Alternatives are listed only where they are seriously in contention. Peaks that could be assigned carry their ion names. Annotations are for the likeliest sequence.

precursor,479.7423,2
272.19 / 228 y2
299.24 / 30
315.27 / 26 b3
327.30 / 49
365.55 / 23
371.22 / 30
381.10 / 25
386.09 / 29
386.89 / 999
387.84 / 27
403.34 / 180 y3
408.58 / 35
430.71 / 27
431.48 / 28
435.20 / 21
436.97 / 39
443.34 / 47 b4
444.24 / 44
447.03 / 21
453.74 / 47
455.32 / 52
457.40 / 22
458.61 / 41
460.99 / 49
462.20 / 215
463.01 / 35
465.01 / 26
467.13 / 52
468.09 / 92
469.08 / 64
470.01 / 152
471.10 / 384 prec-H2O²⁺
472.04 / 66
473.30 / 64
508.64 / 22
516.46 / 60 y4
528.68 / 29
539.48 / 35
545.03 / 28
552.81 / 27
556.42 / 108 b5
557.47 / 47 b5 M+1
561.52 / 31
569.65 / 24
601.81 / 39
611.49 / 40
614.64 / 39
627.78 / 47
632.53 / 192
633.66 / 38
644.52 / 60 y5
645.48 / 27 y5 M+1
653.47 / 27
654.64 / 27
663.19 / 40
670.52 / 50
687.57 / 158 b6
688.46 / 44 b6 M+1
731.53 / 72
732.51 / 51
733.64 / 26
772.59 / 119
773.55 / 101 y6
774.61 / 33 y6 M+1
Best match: ANEQLMPR (99%)
Modified residues: none
Calculated mass: 957.4702 Da
Precursor mass error: -0.2 ppm
Share of listed intensity explained: 31%
Backbone bonds with an ion: 5 of 7
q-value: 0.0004
Residues whose order the peaks leave open: A1-N2, P7-R8

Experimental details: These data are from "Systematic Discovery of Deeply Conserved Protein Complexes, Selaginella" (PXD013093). Species of origin: Selaginella moellendorffii. Sample conditions: run type: fraction series; material: green tissue; extract: native protein extract, size exclusion chromatography; fraction: SEC fraction 03. Cleavage enzyme: trypsin. These spectra were measured on Orbitrap Fusion Lumos. Fragments were measured at unit resolution, so match them within 0.5 m/z.